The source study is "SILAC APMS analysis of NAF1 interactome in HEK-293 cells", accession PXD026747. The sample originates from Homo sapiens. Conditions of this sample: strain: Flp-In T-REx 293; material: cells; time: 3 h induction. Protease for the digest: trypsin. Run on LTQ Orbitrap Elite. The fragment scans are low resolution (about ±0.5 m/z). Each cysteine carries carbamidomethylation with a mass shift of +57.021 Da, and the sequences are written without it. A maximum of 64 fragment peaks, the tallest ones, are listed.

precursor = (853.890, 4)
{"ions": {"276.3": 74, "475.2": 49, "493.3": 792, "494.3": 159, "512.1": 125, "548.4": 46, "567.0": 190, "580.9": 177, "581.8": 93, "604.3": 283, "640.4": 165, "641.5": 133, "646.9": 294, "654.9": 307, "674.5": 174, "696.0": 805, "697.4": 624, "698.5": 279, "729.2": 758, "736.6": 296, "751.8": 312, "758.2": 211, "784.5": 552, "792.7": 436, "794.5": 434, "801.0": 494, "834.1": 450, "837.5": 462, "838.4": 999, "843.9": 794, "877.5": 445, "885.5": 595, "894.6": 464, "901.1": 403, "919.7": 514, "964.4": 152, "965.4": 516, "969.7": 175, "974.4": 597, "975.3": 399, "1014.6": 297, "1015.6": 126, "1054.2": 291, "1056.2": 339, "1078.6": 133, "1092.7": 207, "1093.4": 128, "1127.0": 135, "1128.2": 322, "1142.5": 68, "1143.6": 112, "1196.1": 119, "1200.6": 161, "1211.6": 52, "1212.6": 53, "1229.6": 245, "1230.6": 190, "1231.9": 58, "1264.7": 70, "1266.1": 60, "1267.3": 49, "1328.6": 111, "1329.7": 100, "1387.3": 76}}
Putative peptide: SCHGR(+6.02)PPPQHFYNSEHM(+15.99)VSQETSGFPSQR(+6.02) (prob. 99%)
Mods: a heavy SILAC label on R5, oxidation on M17 and a heavy SILAC label on R29 | Calculated mass: 3411.5300 Da | Taxon: Homo sapiens | Measured neutral mass: 3411.531 Da | Order taken from the database: S1-C2, H3-R5, P6-H10, F11-E15, S19-Q20, P26-R29
Marked peaks:
696.0 b17^3
493.3 y4
697.4 y6
974.4 b25^3
885.5 y8
784.5 y7
877.5 b8-H2O or b22^3
901.1 b15^2
1056.2 y27^3
751.8 y19^3
1014.6 y9
646.9 b16^3
604.3 b5
698.5 y6 M+1
1229.6 y11
1092.7 b18^2
1230.6 y11 M+1
580.9 b10^2
969.7 b16^2
640.4 y5
494.3 y4 M+1
1127.0 y19^2 or b19-H2O^2
1015.6 y9 M+1
1143.6 b10-NH3
1328.6 y12
1329.7 y12 M+1
1387.3 b24^2
1264.7 b21^2
1212.6 y11-NH3
1211.6 y11-H2O
475.2 y4-H2O